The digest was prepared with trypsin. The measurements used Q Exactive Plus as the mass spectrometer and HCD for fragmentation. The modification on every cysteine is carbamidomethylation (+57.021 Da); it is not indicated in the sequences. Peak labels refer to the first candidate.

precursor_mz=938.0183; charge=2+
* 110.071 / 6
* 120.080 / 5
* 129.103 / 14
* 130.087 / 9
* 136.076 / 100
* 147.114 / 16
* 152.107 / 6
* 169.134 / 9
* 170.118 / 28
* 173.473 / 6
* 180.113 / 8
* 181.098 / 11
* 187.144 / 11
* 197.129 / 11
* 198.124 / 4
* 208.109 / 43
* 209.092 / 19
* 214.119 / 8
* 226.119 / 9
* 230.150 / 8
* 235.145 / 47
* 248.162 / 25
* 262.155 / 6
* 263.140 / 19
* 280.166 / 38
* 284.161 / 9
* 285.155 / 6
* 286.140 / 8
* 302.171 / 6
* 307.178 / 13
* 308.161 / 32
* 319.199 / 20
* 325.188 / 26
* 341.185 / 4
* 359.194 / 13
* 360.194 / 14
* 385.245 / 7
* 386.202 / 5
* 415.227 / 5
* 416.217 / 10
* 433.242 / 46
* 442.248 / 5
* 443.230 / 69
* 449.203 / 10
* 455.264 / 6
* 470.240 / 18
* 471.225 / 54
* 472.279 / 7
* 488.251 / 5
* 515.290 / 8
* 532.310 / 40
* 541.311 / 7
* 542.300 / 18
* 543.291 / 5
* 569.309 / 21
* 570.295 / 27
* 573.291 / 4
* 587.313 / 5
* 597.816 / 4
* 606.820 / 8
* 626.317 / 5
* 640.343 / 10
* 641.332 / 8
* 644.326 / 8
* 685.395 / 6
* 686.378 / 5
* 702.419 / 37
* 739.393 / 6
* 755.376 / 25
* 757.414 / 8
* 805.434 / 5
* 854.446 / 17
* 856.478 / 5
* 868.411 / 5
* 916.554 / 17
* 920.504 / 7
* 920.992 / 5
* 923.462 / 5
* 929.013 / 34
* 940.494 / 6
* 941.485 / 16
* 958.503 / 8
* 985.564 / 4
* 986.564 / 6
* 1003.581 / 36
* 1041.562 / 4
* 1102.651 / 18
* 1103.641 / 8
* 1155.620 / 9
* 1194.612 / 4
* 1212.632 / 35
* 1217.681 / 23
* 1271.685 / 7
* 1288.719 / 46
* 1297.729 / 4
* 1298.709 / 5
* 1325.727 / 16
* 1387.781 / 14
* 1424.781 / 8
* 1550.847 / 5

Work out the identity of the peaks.
129.103 is y1-H2O; 130.087 is y1-NH3; 136.076 is Imm-Y; 147.114 is y1; 169.134 is internal PV-CO; 197.129 is internal PV; 198.124 is a2; 208.109 is b2-H2O; 209.092 is b2-NH3; 214.119 is internal VN; 226.119 is b2; 230.150 is y2-H2O; 235.145 is internal VY-CO; 248.162 is y2; 263.140 is internal VY; 285.155 is internal VNA; 286.140 is internal VAD; 302.171 is y3-NH3; 307.178 is b3-H2O; 308.161 is b3-NH3; 319.199 is y3; 325.188 is b3; 341.185 is internal SK[+86.0368]G-H2O; 359.194 is internal SK[+86.0368]G; 360.194 is internal PVY; 385.245 is internal K[+86.0368]GI; 386.202 is internal VNAT; 415.227 is y4-H2O; 416.217 is y4-NH3; 433.242 is y4; 449.203 is internal YVAD; 470.240 is b4-H2O; 471.225 is b4-NH3; 472.279 is internal SK[+86.0368]GI; 488.251 is b4; 515.290 is y5-NH3; 532.310 is y5; 569.309 is b5-H2O; 570.295 is b5-NH3; 606.820 is b11-H2O++; 640.343 is b6-H2O; 641.332 is b6-NH3; 685.395 is y7-NH3; 702.419 is y7; 755.376 is b7-H2O; 805.434 is b15-H2O++; 854.446 is b8-H2O; 916.554 is y8; 929.013 is precursor-H2O++; 941.485 is b9-H2O; 985.564 is y9-H2O; 986.564 is y9-NH3; 1003.581 is y9; 1102.651 is y10; 1155.620 is b10-H2O; 1212.632 is b11-H2O; 1217.681 is y11; 1271.685 is y12-NH3; 1288.719 is y12; 1325.727 is b12-H2O; 1387.781 is y13; 1424.781 is b13-H2O; 1550.847 is y14

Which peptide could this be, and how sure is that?
  QPVYVADVSK[+86.0368]GIVNATK - strong, 90%

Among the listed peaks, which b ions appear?
b2, b3 and b4.

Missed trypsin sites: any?
No site was missed.

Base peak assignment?
What appears at m/z 136.076 is Imm-Y, namely the immonium ion of tyrosine.